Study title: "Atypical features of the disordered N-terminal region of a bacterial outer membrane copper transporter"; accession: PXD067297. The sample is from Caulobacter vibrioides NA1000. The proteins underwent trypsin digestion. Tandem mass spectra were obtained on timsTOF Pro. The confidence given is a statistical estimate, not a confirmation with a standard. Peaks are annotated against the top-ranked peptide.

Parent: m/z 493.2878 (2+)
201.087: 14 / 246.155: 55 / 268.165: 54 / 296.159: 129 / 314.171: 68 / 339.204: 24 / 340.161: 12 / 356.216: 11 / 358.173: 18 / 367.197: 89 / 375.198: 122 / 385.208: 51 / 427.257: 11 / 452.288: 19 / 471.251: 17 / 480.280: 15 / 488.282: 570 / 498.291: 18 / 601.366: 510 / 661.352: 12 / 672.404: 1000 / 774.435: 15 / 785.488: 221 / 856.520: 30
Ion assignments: y2 (246.155), y3 (375.198), y4 (488.282), y5 (601.366), y6 (672.404), y7 (785.488), y8 (856.520), b2 (201.087), b3 (314.171), b4 (385.208), b5 (498.291), y3-17 (358.173), y4-17 (471.251), b3-18 (296.159), b4-18 (367.197), b5-18 (480.280), int ILE (356.216), int AILE (427.257)
Sequences that fit:
#1 EAIAILEAR (0.99)
Modifications: none | Chemical formula: C43H76N12O14 | Calculated mass: 984.5604 Da | Mass error: +0.7 ppm | Backbone bonds with an ion: 7 of 8 | Source protein: Small ribosomal subunit protein uS2 (rpsB, B8GWS3) | Location: 170-178 | Residues whose order the peaks leave open: A8-R9